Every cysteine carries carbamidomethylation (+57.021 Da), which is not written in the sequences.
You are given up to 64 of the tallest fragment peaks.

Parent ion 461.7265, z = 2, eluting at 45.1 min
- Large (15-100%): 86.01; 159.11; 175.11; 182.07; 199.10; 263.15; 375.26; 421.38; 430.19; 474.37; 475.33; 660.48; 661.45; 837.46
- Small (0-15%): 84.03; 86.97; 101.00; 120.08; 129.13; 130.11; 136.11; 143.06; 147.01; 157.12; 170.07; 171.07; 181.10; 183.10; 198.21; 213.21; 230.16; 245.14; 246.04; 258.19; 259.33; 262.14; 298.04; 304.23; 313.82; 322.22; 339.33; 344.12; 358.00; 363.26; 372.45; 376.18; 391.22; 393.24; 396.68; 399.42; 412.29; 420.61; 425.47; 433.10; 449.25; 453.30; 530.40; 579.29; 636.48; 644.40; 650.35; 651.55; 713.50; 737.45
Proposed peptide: DM(ox)WVLSR, 98%
Mods: oxidation on M2
Formula: C40H63N11O12S
Matched intensity: 36%
Bonds covered: 5 of 6
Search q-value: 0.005
Observed mass: 921.438 Da
Stretches of unproven order: D1-M2
Fragment matches: y1 at 175.11 | y2 at 262.14 | y3 at 375.26 | y4 at 474.37 | y5 at 660.48 | b2 at 263.15 | b3 at 449.25 | y1-H2O at 157.12 | b2-H2O at 245.14 | b4-H2O at 530.40 | immonium L/I at 86.01 | immonium W at 159.11 | y3 isotope at 376.18

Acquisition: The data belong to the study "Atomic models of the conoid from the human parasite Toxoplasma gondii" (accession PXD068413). Species sampled: Toxoplasma gondii. Enzyme used for proteolysis: trypsin. The experiment used Orbitrap Eclipse as its mass spectrometer. Fragment masses are of low resolution, good to about 0.5 m/z.